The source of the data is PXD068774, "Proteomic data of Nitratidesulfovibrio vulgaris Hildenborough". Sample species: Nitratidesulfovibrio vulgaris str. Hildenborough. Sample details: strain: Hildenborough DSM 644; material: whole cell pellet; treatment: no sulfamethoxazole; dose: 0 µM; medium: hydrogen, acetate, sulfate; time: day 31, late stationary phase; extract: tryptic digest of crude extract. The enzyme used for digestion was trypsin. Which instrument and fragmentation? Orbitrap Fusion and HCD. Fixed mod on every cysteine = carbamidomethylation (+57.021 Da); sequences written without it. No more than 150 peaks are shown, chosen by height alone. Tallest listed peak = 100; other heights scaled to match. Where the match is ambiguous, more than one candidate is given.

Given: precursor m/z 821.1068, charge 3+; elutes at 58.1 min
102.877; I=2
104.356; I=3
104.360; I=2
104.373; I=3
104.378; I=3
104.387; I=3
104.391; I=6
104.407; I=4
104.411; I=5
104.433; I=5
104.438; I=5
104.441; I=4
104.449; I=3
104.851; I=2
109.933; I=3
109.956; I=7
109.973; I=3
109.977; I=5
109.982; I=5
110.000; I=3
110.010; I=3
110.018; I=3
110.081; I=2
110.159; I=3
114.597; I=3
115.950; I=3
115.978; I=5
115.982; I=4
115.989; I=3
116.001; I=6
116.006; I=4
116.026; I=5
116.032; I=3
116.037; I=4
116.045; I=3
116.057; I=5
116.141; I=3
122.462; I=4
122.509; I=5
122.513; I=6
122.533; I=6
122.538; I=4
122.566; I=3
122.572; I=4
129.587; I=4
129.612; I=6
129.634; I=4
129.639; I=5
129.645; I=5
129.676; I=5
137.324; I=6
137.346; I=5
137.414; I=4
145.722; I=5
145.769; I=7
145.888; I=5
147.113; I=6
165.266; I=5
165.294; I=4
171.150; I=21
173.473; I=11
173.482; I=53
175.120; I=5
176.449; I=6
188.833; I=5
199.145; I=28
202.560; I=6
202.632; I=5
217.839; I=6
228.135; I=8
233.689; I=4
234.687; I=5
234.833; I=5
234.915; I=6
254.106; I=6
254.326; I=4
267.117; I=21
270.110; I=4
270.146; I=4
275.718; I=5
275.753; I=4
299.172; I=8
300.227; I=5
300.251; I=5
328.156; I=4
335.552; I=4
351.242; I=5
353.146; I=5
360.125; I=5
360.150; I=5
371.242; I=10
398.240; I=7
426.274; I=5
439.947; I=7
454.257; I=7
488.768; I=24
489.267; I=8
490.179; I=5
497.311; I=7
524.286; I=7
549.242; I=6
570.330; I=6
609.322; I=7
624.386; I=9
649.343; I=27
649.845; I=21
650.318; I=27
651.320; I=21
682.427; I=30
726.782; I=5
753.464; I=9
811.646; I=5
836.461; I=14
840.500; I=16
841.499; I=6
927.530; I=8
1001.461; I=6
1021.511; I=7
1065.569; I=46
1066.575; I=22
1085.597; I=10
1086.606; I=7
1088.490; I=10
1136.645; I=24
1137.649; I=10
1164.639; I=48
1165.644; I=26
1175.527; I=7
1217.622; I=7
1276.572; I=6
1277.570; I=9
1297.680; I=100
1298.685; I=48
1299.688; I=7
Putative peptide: VVRPATPDASAVPDGTSSAPTLPVR, probability 99%
Modified residues: none | Error: +0.5 ppm | Backbone bonds with an ion: 13 of 24 | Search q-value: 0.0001 | From protein: Translation initiation factor IF-2 (infB, Q72ER1) | Residues: 202-226 | Taxon: Nitratidesulfovibrio vulgaris | Neutral mass: 2460.299 Da
Annotated peaks: 171.150 -> a2; 175.120 -> y1; 199.145 -> b2; 270.110 -> int(PDG); 270.146 -> int(PAT); 371.242 -> y3; 454.257 -> b9++; 488.768 -> b10-H2O++; 489.267 -> b10-H2O++ 13C; 524.286 -> b11-H2O++; 624.386 -> b6; 649.343 -> y13++; 649.845 -> y13++ 13C; 682.427 -> y6; 753.464 -> y7; 836.461 -> b8; 840.500 -> y8; 841.499 -> y8 13C; 927.530 -> y9; 1065.569 -> b11; 1066.575 -> b11 13C; 1085.597 -> y11; 1086.606 -> y11 13C; 1136.645 -> a12; 1137.649 -> a12 13C; 1164.639 -> b12; 1165.644 -> b12 13C; 1297.680 -> y13; 1298.685 -> y13 13C; 1299.688 -> y13 13C2
Probable co-eluting peptide: VVVQAVDNSDGTTSSDNSDFYIK/3 at m/z 821.05, with 147.113 -> y1; 426.274 -> b4; 497.311 -> b5; 570.330 -> y4; 1001.461 -> y8; 1088.490 -> y9; 1175.527 -> y10; 1276.572 -> y11